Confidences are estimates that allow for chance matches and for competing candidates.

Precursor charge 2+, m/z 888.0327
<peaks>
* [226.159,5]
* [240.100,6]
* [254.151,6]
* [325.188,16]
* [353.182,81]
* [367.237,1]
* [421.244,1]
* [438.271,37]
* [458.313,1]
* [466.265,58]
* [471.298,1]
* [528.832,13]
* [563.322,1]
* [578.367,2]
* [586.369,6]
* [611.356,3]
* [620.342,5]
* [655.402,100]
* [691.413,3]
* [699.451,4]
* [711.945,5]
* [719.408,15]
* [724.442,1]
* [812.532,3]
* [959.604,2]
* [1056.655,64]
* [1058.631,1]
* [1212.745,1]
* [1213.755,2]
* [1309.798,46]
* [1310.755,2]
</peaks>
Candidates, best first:
  [-17.0265]-QQLIPGVPFLLQALVR [secure]
Molecular formula: C85H139N21O20; Monoisotopic mass: 1774.0505 Da; Matched intensity: 98%; Bonds covered: 11 of 15; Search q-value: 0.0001; Precursor neutral mass: 1774.051 Da; Order taken from the database: Q1-Q2, A13-R16
What each peak is: 655.402 is y12^2 | 353.182 is b3 | 1056.655 is y9 | 466.265 is b4 | 1309.798 is y12 | 438.271 is a4 | 325.188 is a3 | 719.408 is b7 | 528.832 is y9^2 | 586.369 is y5 | 240.100 is b2 | 254.151 is int(PGV) | 711.945 is y13^2 | 620.342 is b6 | 699.451 is y6 | 691.413 is a7 | 812.532 is y7 | 611.356 is int(PGVPFL) | 959.604 is y8 | 578.367 is y10^2 | 1213.755 is y11 isotope | 458.313 is y4 | 1212.745 is y11 | 367.237 is int(IPGV) | 563.322 is b5 | 471.298 is int(PFLL)

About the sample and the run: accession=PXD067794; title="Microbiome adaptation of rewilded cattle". The sample was taken from Bos taurus. Experimental condition: material: feces; setting: rewilded free-ranging herd, forest and coastal foraging; extract: microbial cell protein, in-gel tryptic digest. The digesting enzyme was trypsin. Analysis was carried out on timsTOF Pro.